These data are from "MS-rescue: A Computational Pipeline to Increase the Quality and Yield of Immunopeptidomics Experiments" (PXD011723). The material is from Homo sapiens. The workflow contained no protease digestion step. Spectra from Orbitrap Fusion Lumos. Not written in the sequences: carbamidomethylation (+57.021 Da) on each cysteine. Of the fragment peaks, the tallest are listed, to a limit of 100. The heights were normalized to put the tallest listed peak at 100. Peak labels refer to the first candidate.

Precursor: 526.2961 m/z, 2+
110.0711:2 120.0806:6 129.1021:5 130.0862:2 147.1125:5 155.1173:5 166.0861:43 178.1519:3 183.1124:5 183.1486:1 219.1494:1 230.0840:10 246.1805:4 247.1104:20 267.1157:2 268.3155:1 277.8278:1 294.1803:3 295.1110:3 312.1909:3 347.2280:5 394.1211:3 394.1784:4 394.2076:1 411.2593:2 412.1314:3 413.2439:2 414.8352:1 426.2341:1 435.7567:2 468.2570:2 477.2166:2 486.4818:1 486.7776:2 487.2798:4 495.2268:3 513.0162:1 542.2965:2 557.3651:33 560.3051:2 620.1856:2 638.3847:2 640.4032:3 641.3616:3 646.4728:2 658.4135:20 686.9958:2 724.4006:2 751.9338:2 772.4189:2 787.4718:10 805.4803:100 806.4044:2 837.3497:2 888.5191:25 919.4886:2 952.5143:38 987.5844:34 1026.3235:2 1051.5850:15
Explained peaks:
y7 805.4803
y8 952.5143
y5 557.3651
y8-CH4SO 888.5191
y6 658.4135
b2 247.1104
precursor 1051.5850
y7-H2O 787.4718
imm F 120.0806
y1 147.1125
y1-H2O 129.1021
b2-CH4SO 183.1124
y3 347.2280
y2 246.1805
b3 394.1784
b6-CH4SO 641.3616
int(M(+15.99)F) 295.1110
int(TPL-H2O) 294.1803
b4 495.2268
int(TPL) 312.1909
y6-H2O 640.4032
b7 806.4044
int(M(+15.99)F-CO) 267.1157
y1-NH3 130.0862
int(PLTV) 411.2593
b4-H2O 477.2166
Proposed peptides: {"VM(+15.99)FTPLTVK": "99%"}
Calculated mass: 1050.5784 Da
Precursor mass error: -0.7 ppm
Backbone bonds with an ion: 7 of 8
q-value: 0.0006
From protein: Eukaryotic translation initiation factor 3 subunit F (EIF3F, O00303)
Taxon: Homo sapiens